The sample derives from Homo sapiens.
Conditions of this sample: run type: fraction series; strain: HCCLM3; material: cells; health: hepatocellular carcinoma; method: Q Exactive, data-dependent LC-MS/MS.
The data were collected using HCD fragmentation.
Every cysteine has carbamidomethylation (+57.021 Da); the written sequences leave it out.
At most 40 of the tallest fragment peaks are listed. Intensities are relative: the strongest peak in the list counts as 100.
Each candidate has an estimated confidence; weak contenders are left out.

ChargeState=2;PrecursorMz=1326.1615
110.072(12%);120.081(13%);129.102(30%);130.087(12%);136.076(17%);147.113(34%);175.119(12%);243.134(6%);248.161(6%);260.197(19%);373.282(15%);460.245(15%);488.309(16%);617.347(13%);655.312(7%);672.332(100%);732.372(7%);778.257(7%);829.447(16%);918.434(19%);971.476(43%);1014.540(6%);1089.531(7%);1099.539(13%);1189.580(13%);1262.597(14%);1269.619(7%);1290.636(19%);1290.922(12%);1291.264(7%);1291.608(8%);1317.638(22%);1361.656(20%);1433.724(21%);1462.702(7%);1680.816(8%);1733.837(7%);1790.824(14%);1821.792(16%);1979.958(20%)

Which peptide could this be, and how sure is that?
RAEISN[Deamidated]AIDQYVTGTIGEDEDLIK (almost certain)

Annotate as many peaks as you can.
mz,ion
672.332,b6
971.476,b9
147.113,y1
129.102,y1-H2O
1317.638,precursor-NH3^2
1979.958,y18
1361.656,b12
1290.636,y12
918.434,y8
260.197,y2
136.076,immonium Y
488.309,y4
373.282,y3
1262.597,b11
1189.580,y11
617.347,y5
1099.539,b10
130.087,y1-NH3
1680.816,y15
1462.702,b13
655.312,b6-NH3
1733.837,b16
732.372,y6
243.134,internal-EI

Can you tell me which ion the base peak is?
The annotation at m/z 672.332 is b6, which stands for the first 6 residues (RAEISN), charge 1+.

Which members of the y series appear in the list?
y1, y2, y3, y4, y5, y6, y8, y11, y12, y15 and y18.